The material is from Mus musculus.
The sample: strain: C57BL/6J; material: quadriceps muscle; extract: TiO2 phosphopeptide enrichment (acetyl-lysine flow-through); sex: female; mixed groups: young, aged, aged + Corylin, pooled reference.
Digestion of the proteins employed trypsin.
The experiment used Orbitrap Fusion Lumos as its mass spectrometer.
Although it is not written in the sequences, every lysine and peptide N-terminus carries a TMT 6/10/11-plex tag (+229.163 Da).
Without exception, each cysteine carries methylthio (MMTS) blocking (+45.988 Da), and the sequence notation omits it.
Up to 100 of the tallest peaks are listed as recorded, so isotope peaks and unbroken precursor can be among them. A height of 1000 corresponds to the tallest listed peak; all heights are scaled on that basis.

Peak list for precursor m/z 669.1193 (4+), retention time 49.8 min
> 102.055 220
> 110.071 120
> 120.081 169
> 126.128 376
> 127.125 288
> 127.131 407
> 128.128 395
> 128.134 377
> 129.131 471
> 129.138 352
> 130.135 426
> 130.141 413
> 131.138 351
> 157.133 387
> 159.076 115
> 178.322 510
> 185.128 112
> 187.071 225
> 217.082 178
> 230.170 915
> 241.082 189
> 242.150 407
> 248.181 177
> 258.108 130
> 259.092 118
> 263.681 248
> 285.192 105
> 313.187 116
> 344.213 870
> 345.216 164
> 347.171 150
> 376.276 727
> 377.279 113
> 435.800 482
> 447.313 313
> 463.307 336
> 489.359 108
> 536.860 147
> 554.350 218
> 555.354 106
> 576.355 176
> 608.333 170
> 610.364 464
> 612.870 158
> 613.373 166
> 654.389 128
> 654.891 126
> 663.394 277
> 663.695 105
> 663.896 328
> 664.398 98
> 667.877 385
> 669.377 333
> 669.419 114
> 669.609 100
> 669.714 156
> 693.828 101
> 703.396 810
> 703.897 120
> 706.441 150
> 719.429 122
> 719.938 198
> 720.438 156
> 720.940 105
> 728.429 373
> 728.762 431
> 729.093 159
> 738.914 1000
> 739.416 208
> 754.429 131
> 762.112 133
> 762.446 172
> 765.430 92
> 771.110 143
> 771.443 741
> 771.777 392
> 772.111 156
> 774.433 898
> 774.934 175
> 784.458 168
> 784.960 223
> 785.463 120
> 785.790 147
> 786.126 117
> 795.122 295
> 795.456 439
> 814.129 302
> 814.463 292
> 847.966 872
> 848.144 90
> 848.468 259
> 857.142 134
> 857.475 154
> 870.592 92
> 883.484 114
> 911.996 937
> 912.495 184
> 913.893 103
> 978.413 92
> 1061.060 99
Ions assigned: 344.213 (b(1)), 554.350 (b(3)), 612.870 (b(7)(2+)), 663.394 (b(8)(2+)), 719.938 (b(9)(2+)), 784.458 (b(10)(2+)), 217.082 (y(2)-H2O), 654.389 (b(8)-H2O(2+)), 102.055 (imm E), 230.170 (tag ion), 126.128 (tag reporter), 127.125 (tag reporter), 127.131 (tag reporter), 128.128 (tag reporter), 128.134 (tag reporter), 129.131 (tag reporter), 129.138 (tag reporter), 130.135 (tag reporter), 130.141 (tag reporter), 131.138 (tag reporter), 345.216 (b(1) M+1), 555.354 (b(3) M+1), 613.373 (b(7)(2+) M+1), 654.891 (b(8)-H2O(2+) M+1), 663.896 (b(8)(2+) M+1), 664.398 (b(8)(2+) M+2), 720.438 (b(9)(2+) M+1), 720.940 (b(9)(2+) M+2), 784.960 (b(10)(2+) M+1), 785.463 (b(10)(2+) M+2)
Top hit: NPLPSKETIEQEKQAGES picked at isotope +1
P(correct): 50%
Runners-up: NPLPSKETIEQ(deam)EKQAGES, 15%; NPLPSKETIEQEKQ(deam)AGES, 15%